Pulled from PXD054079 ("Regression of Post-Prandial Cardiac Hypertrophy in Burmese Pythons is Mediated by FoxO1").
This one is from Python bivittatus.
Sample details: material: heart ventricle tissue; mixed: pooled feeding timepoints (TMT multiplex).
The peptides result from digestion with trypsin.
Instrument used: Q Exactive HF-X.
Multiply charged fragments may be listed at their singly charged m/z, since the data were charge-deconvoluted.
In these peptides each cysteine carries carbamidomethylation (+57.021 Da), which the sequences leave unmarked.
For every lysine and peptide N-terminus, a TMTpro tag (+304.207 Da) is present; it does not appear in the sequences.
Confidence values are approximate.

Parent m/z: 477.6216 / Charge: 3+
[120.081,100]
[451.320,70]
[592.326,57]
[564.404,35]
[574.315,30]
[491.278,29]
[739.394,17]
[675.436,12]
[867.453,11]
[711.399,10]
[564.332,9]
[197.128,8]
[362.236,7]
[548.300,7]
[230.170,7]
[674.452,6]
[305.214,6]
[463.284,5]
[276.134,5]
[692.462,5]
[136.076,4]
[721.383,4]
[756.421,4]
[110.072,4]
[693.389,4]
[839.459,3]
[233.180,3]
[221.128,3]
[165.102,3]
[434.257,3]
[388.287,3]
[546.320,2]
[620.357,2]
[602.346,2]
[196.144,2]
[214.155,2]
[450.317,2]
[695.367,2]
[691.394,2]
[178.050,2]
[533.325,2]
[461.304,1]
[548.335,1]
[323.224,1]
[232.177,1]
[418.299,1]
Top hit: GETFQIK
Conf.: confident
Theoretical neutral mass: 1429.8426 Da
Precursor error: +0.3 ppm
Cleavages seen: 6 of 6
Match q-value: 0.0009
Order not shown by the fragments: none
Assigned peaks: 120.081 is F immonium; 276.134 is int. FQ; 305.214 is tag ion; 362.236 is b1; 451.320 is y1; 463.284 is a2; 491.278 is b2; 564.332 is a3; 564.404 is y2; 574.315 is b3-18; 592.326 is b3; 674.452 is y3-18; 675.436 is y3-17; 692.462 is y3; 711.399 is a4; 721.383 is b4-18; 739.394 is b4; 839.459 is a5; 867.453 is b5